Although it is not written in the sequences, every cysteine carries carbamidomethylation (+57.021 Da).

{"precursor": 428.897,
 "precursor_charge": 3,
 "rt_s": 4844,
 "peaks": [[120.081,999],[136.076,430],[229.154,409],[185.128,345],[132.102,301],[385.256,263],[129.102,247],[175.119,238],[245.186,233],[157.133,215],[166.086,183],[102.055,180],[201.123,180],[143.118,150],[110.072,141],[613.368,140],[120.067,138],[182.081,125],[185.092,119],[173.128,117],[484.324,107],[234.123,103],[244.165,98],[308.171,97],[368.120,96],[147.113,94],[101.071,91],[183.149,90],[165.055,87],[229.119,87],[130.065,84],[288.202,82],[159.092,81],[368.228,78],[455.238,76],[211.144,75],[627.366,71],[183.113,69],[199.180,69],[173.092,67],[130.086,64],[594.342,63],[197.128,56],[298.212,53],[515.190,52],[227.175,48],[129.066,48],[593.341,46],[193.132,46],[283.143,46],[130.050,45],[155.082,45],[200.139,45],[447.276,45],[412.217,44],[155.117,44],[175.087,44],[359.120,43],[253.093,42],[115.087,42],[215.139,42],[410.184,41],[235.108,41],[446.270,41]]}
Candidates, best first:
  AGDDLTVEVPLR [0.90]
PTMs: none
Calculated monoisotopic mass: 1283.6721 Da
From protein: Titin isoform X1 (ttn.1, A0AC58GHJ4)
Residues: 19751-19762
Protein's organism: Danio rerio
Precursor neutral mass: 1283.669 Da
Explained peaks:
101.071: a2
102.055: imm(E)
129.066: b2
175.119: y1
193.132: y3²⁺
288.202: y2
359.120: b4
368.228: y3-NH3
385.256: y3
484.324: y4
613.368: y5

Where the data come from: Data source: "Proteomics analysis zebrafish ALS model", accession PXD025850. The sample was taken from Danio rerio. The sample: material: whole larvae; time: 6 days post fertilization. Digestion: trypsin. The instrument used was Q Exactive.